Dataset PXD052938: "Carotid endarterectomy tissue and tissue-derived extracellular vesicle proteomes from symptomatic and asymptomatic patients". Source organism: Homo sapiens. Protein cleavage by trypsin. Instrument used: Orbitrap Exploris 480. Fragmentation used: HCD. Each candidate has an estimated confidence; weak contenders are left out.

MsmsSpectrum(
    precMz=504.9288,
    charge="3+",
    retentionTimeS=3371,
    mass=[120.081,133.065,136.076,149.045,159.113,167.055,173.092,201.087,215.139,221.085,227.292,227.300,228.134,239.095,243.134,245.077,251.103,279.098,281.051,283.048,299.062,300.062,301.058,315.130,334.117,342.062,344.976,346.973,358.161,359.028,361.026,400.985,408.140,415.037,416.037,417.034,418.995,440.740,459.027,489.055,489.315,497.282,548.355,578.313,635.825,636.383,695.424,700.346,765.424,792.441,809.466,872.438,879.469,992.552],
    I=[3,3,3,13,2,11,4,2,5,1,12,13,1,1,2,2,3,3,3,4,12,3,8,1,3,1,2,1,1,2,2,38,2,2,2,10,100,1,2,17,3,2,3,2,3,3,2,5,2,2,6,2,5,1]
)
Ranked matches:
#1 IEDYINEFSVRK [0.90]
Modified residues: none; Formula: C68H105N17O22; Calculated mass: 1511.7620 Da; Backbone bonds with an ion: 8 of 11; Protein match: Complement component C9 (C9, P02748); Location: 498-509; Taxon: Homo sapiens; Precursor neutral mass: 1511.765 Da; Peptide ends: one end was not made by the enzyme
Identified fragments: y4 = 489.315, y5 = 636.383, y6 = 765.424, y7 = 879.469, y8 = 992.552, y9++ = 578.313, y10++ = 635.825, y11++ = 700.346, b2 = 243.134, b3 = 358.161, a2 = 215.139, imm. F = 120.081, imm. Y = 136.076